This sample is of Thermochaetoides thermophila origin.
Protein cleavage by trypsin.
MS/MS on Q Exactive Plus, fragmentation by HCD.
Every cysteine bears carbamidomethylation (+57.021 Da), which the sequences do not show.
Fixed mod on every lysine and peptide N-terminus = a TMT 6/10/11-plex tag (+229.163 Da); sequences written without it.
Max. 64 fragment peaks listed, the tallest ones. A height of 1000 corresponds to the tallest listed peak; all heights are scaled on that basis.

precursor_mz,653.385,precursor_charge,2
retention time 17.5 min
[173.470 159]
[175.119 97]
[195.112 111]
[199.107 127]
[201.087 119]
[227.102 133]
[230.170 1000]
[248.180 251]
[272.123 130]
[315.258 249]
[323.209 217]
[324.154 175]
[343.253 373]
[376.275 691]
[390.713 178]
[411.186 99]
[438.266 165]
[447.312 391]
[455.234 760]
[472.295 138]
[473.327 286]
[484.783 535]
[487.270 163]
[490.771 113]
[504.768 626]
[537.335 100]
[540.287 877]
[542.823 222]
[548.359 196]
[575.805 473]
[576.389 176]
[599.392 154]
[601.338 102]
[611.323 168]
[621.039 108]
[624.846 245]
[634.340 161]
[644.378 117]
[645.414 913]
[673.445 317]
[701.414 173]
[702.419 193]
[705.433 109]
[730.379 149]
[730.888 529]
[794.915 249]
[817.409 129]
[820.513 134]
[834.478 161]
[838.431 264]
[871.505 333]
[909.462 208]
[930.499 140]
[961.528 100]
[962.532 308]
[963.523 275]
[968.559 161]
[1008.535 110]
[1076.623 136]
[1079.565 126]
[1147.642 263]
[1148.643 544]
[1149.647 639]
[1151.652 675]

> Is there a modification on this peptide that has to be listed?
No modifications to list.

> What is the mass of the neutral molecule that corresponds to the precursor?
Neutral mass: 1304.755 Da; formula: (m/z − 1.00728) × 2.

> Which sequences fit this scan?
#1 LEEESIK: 0.99

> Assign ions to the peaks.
{"230.170": "cleaved tag", "376.275": "y1", "343.253": "b1", "963.523": "y6", "315.258": "a1", "576.389": "y3", "834.478": "y5", "730.379": "b4", "930.499": "b6", "472.295": "b2", "817.409": "b5", "644.378": "parent-18^2", "705.433": "y4", "601.338": "b3"}

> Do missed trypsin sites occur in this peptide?
No.

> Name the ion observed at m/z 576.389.
m/z 576.389 is due to y3, that is, the last 3 residues (SIK), charge 1+.